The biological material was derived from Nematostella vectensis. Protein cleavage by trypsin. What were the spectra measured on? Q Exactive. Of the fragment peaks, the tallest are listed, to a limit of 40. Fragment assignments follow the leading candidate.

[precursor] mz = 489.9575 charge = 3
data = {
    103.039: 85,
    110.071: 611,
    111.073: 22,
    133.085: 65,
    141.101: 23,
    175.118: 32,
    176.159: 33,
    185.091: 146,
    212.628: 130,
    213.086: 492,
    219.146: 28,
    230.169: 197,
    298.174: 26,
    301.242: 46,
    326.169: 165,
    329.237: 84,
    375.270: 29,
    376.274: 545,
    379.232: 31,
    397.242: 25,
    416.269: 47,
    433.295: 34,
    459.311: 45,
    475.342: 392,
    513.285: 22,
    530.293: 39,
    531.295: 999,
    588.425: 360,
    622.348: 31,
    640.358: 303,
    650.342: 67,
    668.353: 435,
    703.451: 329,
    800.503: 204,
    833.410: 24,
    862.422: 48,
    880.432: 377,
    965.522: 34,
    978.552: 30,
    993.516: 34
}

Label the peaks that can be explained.
376.274 [y1] | 475.342 [y2] | 588.425 [y3] | 703.451 [y4] | 800.503 [y5] | 329.237 [b1] | 416.269 [b2] | 531.295 [b3] | 668.353 [b4] | 880.432 [b6] | 993.516 [b7] | 513.285 [b3-H2O] | 650.342 [b4-H2O] | 862.422 [b6-H2O] | 301.242 [a1] | 640.358 [a4] | 965.522 [a7] | 185.091 [internal PD-CO] | 213.086 [internal PD] | 326.169 [internal PDL] | 110.071 [imm H] | 230.169 [cleaved tag] | 111.073 [imm H M+1]

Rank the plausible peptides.
1. (+229.16)-VSDHPDLVK(+229.16) (confident)

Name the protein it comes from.
Peroxisomal multifunctional enzyme type 2 (NEMVEDRAFT_v1g217427, A7STV7), residues 624 to 632.